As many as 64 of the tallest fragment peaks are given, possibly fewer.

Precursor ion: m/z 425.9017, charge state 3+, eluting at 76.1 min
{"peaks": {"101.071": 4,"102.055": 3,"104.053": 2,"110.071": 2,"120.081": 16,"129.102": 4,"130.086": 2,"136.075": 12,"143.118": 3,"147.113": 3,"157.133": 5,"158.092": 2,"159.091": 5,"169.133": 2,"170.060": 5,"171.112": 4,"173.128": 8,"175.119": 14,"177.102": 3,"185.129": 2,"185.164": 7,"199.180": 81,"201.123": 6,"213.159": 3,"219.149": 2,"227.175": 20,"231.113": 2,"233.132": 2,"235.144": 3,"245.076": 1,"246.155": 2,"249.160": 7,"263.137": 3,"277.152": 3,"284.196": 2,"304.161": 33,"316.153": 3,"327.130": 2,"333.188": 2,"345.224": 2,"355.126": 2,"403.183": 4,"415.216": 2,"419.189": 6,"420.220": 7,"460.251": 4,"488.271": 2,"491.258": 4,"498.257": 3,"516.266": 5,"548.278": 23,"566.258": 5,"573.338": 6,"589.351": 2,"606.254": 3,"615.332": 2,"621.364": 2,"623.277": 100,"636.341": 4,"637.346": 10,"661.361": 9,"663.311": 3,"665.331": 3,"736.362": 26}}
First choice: TVSDIVLGASSAR
Match probability: 0.50
Also possible: TVSDLVLGASSAR, probability 0.50
The sequence fits with Ile and with Leu.
Neutral mass: 1274.683 Da
Peaks accounted for, assuming the first: 548.278 y6, 175.119 y1, 661.361 y7, 173.128 a2, 420.220 y4, 201.123 b2, 516.266 b5, 491.258 y5, 403.183 b4, 498.257 b5-H2O, 158.092 y1-NH3, 333.188 y3, 488.271 a5, 615.332 b6, 246.155 y2
Probably mixed in: LLGFDER (2+), giving 227.175 b2, 284.196 b3, 304.161 y2, 419.189 y3, 566.258 y4, 623.277 y5, 736.362 y6

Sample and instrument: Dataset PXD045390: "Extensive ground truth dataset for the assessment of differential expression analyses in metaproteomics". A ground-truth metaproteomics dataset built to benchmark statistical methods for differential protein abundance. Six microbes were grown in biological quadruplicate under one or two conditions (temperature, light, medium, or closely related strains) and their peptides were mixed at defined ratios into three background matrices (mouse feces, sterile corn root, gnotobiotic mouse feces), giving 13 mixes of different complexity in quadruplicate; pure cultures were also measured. The sample was digested using trypsin. Acquisition details: instrument Orbitrap Exploris 480, fragmentation HCD.